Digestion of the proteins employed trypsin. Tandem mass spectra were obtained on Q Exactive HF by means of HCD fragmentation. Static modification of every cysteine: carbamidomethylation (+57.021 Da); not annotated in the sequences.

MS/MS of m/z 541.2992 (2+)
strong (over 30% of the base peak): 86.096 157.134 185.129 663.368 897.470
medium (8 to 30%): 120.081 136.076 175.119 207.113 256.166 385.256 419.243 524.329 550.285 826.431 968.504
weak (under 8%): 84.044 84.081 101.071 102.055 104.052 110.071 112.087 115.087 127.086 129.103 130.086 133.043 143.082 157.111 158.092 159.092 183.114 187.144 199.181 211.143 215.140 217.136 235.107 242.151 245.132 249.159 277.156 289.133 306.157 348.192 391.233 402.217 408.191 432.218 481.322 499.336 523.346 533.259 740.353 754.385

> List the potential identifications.
1) LAAYLMLMR, almost certain, 99%

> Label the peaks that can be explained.
86.096: L/I immonium; 185.129: b2; 897.470: y7; 157.134: a2; 663.368: y5; 550.285: y4; 826.431: y6; 968.504: y8; 175.119: y1; 256.166: b3; 136.076: Y immonium; 207.113: AY-CO internal; 419.243: y3; 235.107: AY internal; 348.192: AYL internal; 306.157: y2; 289.133: y2-NH3; 245.132: LM internal; 249.159: YL-CO internal; 277.156: YL internal; 402.217: y3-NH3; 217.136: LM-CO internal; 158.092: y1-NH3; 112.087: R-NH3 immonium; 533.259: y4-NH3; 115.087: AA-CO internal; 143.082: AA internal; 104.052: M immonium

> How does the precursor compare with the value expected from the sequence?
The calculated value is m/z 541.2985, and the resulting error is +1.3 ppm.

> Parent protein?
Apolipoprotein B-100 (APOB, P04114), residues 559 to 567.

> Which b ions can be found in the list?
b2 and b3.